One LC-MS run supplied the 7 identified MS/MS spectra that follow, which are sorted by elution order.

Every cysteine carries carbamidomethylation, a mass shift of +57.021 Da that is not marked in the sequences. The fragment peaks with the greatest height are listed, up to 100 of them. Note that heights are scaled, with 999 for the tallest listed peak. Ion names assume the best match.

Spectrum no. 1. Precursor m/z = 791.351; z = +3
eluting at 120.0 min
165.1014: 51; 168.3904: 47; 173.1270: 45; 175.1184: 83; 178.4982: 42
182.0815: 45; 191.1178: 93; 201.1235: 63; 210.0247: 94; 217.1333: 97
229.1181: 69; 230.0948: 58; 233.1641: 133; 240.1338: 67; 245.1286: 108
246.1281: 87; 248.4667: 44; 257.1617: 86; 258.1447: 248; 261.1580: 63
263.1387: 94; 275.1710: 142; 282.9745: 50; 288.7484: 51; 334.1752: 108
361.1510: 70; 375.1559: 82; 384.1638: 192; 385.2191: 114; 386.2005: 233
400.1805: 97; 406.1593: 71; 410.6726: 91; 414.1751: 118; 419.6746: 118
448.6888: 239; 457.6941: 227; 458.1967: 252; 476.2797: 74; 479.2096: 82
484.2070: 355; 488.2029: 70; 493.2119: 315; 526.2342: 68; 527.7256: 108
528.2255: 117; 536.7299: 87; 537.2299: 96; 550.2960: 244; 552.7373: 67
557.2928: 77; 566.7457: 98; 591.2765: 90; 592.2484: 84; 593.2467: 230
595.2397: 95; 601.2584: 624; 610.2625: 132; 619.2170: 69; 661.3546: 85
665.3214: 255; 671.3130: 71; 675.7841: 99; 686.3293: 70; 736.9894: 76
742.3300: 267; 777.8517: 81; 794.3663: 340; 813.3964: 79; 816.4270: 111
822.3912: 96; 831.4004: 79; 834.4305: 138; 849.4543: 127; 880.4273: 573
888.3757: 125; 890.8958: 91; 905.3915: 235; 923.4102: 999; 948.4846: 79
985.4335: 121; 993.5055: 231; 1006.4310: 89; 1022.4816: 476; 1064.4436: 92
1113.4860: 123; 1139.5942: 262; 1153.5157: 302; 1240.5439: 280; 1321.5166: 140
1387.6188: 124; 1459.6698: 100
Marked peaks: [(201.1235, "internal VE-CO"), (217.1333, "a2+"), (229.1181, "internal VE"), (245.1286, "b2+"), (257.1617, "y2-H2O+"), (258.1447, "y2-NH3+"), (275.1710, "y2+"), (385.2191, "y3-H2O+"), (386.2005, "y3-NH3+"), (414.1751, "b7++"), (448.6888, "b8-H2O++"), (457.6941, "b8++"), (458.1967, "b8++ isotope"), (484.2070, "b9-H2O++"), (493.2119, "b9++"), (550.2960, "y4+"), (566.7457, "b10++"), (593.2467, "b5+"), (601.2584, "b11-H2O++"), (610.2625, "b11++"), (665.3214, "y5+"), (675.7841, "b12++"), (742.3300, "y19+++"), (794.3663, "y6+"), (905.3915, "y7-H2O+"), (923.4102, "y7+"), (1022.4816, "y8+"), (1064.4436, "y18++"), (1153.5157, "y9+"), (1240.5439, "y10+"), (1387.6188, "y11+")]
ID: FPCSTPHSAFSMVEEDFQQK 99%
Mods: only the fixed ones
Protein match: Histone-lysine N-methyltransferase MECOM (MECOM, Q03112)
Position in protein: 230-249
Residues whose order the peaks leave open: C3-T5, P6-H7, F17-Q18, Q19-K20

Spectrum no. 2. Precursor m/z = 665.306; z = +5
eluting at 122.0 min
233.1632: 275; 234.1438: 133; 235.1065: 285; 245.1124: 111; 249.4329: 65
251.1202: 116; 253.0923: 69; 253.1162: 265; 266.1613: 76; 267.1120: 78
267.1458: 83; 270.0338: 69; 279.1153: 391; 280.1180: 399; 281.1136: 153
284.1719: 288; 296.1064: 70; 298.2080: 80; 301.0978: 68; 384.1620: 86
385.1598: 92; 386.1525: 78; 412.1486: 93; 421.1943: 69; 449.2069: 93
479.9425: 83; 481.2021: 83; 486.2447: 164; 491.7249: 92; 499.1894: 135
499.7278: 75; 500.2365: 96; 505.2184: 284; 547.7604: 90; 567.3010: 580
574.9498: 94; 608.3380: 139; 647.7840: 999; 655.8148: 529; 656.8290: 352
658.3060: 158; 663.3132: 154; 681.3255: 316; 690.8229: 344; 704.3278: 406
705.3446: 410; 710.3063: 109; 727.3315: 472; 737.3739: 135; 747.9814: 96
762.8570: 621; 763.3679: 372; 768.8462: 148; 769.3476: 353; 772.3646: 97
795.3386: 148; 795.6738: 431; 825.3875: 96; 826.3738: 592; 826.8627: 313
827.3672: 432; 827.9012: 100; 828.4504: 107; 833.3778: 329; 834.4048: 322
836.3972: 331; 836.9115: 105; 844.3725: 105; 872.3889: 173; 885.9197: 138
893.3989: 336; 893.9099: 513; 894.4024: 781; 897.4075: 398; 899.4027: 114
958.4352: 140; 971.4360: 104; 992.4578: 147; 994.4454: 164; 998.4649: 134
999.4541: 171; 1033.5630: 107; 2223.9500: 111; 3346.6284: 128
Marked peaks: [(266.1613, "y2-H2O+"), (267.1458, "y2-NH3+"), (284.1719, "y2+"), (296.1064, "a2+"), (421.1943, "internal PWH"), (505.2184, "b9++"), (567.3010, "y4+"), (647.7840, "b12++"), (704.3278, "b13++"), (705.3446, "y11++"), (710.3063, "y5-NH3+"), (727.3315, "y5+"), (762.8570, "y12++"), (768.8462, "b14++"), (795.3386, "b21+++"), (826.3738, "b15++"), (836.3972, "y13++"), (893.9099, "y14++"), (958.4352, "y15++"), (2223.9500, "b20+")]
ID: CYHSGGPLHLGDIEDFDGRPCIVCPWHK 90%
Mods: only the fixed ones
Protein match: Rieske domain-containing protein (RFESD, Q8TAC1)
Position in protein: 57-84
Residues whose order the peaks leave open: C1-H9, L10-D12, G18-P20, I22-V23, P25-W26, H27-K28

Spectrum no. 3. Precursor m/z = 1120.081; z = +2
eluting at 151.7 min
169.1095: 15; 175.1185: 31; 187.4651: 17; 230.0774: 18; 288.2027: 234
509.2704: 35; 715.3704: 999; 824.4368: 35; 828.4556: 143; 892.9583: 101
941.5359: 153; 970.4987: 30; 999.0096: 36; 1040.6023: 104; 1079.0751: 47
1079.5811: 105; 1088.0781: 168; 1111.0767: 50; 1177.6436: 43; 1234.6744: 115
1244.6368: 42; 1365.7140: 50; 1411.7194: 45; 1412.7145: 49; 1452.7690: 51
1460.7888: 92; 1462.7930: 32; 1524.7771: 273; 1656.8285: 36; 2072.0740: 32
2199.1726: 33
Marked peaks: [(175.1185, "y1+"), (288.2027, "y2+"), (509.2704, "b6-H2O+"), (715.3704, "y6+"), (828.4556, "y7+"), (941.5359, "y8+"), (970.4987, "y18++"), (999.0096, "y19++"), (1040.6023, "y9+"), (1088.0781, "parent-CH4SO++"), (1111.0767, "parent-H2O++"), (1177.6436, "y10+"), (1234.6744, "y11+"), (1365.7140, "y12+"), (1411.7194, "b14+"), (1412.7145, "b14+ isotope"), (1452.7690, "y13+"), (1460.7888, "b15-CH4SO+"), (1524.7771, "b15+")]
ID: ELGGLGM(ox)LSMGHVLIPQSDLR 98%
Mods: oxidation on M7
Protein match: Pre-mRNA-processing-splicing factor 8 (PRPF8, Q6P2Q9)
Position in protein: 1321-1341
Residues whose order the peaks leave open: E1-L2, G4-L8, P16-D19

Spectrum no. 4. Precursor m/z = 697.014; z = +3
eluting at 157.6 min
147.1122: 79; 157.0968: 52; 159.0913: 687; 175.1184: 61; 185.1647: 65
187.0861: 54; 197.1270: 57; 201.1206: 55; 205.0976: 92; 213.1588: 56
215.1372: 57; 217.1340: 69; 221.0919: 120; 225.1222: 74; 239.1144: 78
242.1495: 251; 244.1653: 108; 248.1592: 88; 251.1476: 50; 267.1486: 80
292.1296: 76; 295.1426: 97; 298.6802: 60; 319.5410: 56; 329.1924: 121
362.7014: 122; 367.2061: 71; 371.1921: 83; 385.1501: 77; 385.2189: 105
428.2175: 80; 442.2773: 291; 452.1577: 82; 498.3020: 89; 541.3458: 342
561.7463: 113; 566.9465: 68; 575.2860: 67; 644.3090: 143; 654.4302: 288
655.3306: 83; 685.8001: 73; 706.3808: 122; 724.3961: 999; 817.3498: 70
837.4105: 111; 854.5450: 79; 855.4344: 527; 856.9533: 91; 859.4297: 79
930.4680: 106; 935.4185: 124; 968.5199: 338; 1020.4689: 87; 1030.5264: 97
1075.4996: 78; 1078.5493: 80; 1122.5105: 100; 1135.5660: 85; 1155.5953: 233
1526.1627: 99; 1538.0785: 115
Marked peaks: [(147.1122, "y1+"), (159.0913, "W immonium"), (225.1222, "b2-NH3+"), (239.1144, "internal HT"), (242.1495, "b2+"), (248.1592, "y2+"), (251.1476, "internal LH"), (292.1296, "internal YQ"), (362.7014, "y6++"), (367.2061, "y3-H2O+"), (371.1921, "b3+"), (385.2189, "y3+"), (428.2175, "y7++"), (452.1577, "internal CYQ"), (498.3020, "y4+"), (644.3090, "b5+"), (706.3808, "y6-H2O+"), (724.3961, "y6+"), (855.4344, "y7+"), (935.4185, "b7+"), (968.5199, "y8+")]
ID: LQELCYQWLMPELHTK 99%
Mods: only the fixed ones
Protein match: Zinc finger protein 397 (ZNF397, Q8NF99)
Position in protein: 71-86
Residues whose order the peaks leave open: L1-Q2, L4-C5, Y6-Q7, P11-E12

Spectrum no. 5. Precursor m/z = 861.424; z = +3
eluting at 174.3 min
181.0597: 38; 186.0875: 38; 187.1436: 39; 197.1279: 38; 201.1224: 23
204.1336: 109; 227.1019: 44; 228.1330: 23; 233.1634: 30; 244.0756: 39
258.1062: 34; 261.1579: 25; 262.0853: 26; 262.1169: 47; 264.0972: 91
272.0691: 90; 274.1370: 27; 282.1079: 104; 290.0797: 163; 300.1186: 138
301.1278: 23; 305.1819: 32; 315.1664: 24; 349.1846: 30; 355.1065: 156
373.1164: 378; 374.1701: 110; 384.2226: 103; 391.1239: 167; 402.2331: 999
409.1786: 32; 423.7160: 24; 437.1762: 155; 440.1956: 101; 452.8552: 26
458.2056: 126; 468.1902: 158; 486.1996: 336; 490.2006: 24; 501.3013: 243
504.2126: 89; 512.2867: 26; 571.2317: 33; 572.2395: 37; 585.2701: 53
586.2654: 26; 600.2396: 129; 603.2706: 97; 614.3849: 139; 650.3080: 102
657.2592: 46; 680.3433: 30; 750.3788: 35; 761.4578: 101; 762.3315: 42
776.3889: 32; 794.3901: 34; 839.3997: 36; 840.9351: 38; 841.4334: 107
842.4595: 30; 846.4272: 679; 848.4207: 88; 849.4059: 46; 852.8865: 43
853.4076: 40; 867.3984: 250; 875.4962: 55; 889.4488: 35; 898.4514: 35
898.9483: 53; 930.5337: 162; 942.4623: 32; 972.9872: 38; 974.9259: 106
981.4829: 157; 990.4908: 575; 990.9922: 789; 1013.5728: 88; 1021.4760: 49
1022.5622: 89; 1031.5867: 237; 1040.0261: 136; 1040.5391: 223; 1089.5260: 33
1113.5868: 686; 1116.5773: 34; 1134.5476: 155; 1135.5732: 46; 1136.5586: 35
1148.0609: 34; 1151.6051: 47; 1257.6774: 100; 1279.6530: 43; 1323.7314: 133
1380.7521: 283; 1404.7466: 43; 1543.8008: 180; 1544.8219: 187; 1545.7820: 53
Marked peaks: [(262.0853, "a2+"), (272.0691, "b2-H2O+"), (282.1079, "internal PSN(deam)-H2O"), (290.0797, "b2+"), (300.1186, "internal PSN(deam)"), (373.1164, "b3-H2O+"), (391.1239, "b3+"), (423.7160, "y7++"), (437.1762, "internal PSN(deam)H"), (486.1996, "b4-H2O+"), (504.2126, "b4+"), (585.2701, "b5-H2O+"), (600.2396, "internal PSN(deam)HY"), (603.2706, "b5+"), (650.3080, "y5+"), (657.2592, "internal PSN(deam)HYG"), (840.9351, "y15++"), (846.4272, "y7+"), (889.4488, "y16-H2O++"), (898.4514, "y16++"), (898.9483, "y16++ isotope"), (981.4829, "y18-H2O++"), (990.4908, "y18++"), (990.9922, "y18++ isotope"), (1040.0261, "y19++"), (1113.5868, "y10+"), (1323.7314, "y12+"), (1380.7521, "y13+"), (1543.8008, "y14+")]
ID: ECTIVPSN(deam)HYGPIPGIPVGTMWR 99%
Mods: deamidation on N8
Protein match: E3 ubiquitin-protein ligase UHRF1 (UHRF1, Q96T88)
Position in protein: 409-431
Residues whose order the peaks leave open: E1-C2, P6-S7, P12-I13, P14-I16, P17-V18, G19-R23

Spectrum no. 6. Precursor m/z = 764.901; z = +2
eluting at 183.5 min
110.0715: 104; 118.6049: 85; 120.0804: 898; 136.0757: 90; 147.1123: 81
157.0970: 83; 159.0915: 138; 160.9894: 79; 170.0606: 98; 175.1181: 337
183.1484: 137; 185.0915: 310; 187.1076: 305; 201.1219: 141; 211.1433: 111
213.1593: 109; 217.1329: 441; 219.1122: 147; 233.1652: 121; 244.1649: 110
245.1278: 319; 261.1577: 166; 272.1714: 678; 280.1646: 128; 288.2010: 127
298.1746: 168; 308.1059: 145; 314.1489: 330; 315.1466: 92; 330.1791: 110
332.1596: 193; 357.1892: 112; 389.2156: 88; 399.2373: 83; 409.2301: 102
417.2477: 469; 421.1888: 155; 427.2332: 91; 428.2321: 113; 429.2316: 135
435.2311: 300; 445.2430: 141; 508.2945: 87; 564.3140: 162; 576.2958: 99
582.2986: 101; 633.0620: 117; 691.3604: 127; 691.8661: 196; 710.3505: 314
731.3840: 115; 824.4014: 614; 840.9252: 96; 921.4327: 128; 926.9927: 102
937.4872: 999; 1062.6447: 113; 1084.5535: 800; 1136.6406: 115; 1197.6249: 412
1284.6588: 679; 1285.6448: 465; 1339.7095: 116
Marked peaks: [(120.0804, "F immonium"), (136.0757, "Y immonium"), (157.0970, "internal PS-CO"), (175.1181, "y1+"), (185.0915, "internal PS"), (201.1219, "internal SL"), (217.1329, "a2+"), (233.1652, "internal LF-CO"), (245.1278, "b2+"), (261.1577, "internal LF"), (272.1714, "y2+"), (280.1646, "internal PSL-H2O"), (298.1746, "internal PSL"), (314.1489, "b3-H2O+"), (332.1596, "b3+"), (417.2477, "a4+"), (427.2332, "b4-H2O+"), (435.2311, "y3+"), (445.2430, "b4+"), (582.2986, "y4+"), (691.3604, "y11++"), (691.8661, "y11++ isotope"), (710.3505, "y5+"), (824.4014, "y6+"), (937.4872, "y7+"), (1084.5535, "y8+"), (1197.6249, "y9+"), (1284.6588, "y10+")]
ID: FPSLFINQFYPR 99%
Mods: none
Protein match: Threonylcarbamoyladenosine tRNA methylthiotransferase (CDKAL1, Q5VV42)
Position in protein: 386-397
Residues whose order the peaks leave open: none

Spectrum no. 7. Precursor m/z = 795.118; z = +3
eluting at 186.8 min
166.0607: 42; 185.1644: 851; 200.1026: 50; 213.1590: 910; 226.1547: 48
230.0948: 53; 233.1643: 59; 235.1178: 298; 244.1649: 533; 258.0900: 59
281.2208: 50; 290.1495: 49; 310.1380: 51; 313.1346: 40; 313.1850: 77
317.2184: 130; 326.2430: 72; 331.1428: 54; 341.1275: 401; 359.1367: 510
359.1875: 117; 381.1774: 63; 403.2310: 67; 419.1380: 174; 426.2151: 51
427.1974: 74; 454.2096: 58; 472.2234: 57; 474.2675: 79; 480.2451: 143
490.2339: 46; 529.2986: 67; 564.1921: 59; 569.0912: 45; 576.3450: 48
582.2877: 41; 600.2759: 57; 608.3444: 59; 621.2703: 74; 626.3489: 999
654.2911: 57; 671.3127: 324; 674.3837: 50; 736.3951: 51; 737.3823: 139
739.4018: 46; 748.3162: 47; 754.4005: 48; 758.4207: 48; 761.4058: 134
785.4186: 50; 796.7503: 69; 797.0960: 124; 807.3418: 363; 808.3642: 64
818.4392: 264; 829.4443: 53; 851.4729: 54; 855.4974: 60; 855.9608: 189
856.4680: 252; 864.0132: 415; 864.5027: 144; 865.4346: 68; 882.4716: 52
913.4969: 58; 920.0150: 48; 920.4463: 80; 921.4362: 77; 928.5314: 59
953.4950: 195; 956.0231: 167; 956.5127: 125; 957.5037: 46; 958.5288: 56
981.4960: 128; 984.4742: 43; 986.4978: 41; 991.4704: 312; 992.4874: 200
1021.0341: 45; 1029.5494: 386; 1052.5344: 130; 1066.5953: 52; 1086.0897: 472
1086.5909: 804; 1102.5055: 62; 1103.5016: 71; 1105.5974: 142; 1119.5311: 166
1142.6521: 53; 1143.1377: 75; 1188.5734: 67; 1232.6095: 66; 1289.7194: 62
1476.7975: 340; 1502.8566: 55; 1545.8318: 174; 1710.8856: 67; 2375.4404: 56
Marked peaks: [(185.1644, "a2+"), (213.1590, "b2+"), (310.1380, "internal PPD"), (313.1850, "internal LAQ"), (317.2184, "y3+"), (326.2430, "b3+"), (381.1774, "internal PPDA"), (480.2451, "internal PPDAV"), (529.2986, "y5+"), (608.3444, "y6-H2O+"), (626.3489, "y6+"), (736.3951, "y7-H2O+"), (737.3823, "y7-NH3+"), (754.4005, "y7+"), (855.9608, "y16++"), (856.4680, "y16++ isotope"), (865.4346, "y8-NH3+"), (882.4716, "y8+"), (953.4950, "y9+"), (956.0231, "y18++"), (1021.0341, "y19-NH3++"), (1029.5494, "y19++"), (1066.5953, "y10+"), (1086.0897, "y20++"), (1086.5909, "y20++ isotope"), (1142.6521, "y21++"), (1476.7975, "y14+"), (1710.8856, "y16+")]
ID: VLLFSLPHPEALLAQQPPDAVK 99%
Mods: none
Protein match: General transcription factor 3C polypeptide 2 (GTF3C2, Q8WUA4)
Position in protein: 508-529
Residues whose order the peaks leave open: S5-L6, P7-H8, P9-L12, P18-D19, A20-K22

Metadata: The specimen is from Homo sapiens. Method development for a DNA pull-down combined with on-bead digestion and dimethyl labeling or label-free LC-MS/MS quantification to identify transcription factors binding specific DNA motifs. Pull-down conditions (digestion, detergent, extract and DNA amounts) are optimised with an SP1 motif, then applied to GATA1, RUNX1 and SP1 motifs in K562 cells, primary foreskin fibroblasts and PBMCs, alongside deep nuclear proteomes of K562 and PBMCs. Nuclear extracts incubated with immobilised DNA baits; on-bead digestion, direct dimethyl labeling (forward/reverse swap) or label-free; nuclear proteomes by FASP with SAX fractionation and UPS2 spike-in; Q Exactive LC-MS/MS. Experimental condition: strain: K562; treatment: none (nuclear proteome); extract: nuclear extract, FASP digest; method: label-free, SAX fractionation; fraction: SAX pH 4. Enzymatic digestion was performed using trypsin. The fragmentation method was HCD.